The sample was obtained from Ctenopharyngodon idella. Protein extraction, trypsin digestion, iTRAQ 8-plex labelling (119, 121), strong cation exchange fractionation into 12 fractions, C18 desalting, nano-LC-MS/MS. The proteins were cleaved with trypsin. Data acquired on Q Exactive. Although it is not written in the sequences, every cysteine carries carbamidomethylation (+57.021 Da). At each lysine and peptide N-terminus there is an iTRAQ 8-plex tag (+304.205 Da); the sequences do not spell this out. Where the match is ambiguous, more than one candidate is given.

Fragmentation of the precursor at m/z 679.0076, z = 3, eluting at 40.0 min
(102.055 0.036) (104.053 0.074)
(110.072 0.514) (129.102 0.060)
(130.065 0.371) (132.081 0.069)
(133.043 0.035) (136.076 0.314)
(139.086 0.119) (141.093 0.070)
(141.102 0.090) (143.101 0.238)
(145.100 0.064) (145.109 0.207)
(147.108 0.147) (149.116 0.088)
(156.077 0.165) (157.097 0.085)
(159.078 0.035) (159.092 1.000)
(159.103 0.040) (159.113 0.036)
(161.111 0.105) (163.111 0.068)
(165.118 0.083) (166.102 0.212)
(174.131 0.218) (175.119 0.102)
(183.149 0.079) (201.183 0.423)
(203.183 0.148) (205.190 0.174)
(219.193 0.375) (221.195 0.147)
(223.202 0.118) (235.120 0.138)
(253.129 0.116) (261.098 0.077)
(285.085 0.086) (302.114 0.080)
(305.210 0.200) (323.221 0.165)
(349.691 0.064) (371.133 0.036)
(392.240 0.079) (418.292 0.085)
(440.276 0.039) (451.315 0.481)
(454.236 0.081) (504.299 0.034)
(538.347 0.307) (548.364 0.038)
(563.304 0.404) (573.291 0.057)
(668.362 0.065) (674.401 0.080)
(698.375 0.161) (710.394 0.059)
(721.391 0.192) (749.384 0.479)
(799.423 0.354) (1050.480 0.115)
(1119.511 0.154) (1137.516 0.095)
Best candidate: SGNWWDSVTCSK 99%
Share of listed intensity explained: 39%; Observed mass: 2034.001 Da; Peptide ends: one end was not made by the enzyme; Order not fixed by the main ion series: G2-N3, W5-D6
Fragment ions: imm(C(cam)) = 133.043, imm(W) = 159.092, whole tag = 305.210, y3^2 = 349.691, b1 = 392.240, y1 = 451.315, y2 = 538.347, b3 = 563.304, y3 = 698.375, a4 = 721.391, b4 = 749.384, y4 = 799.423, b6 = 1050.480, b7-H2O = 1119.511, b7 = 1137.516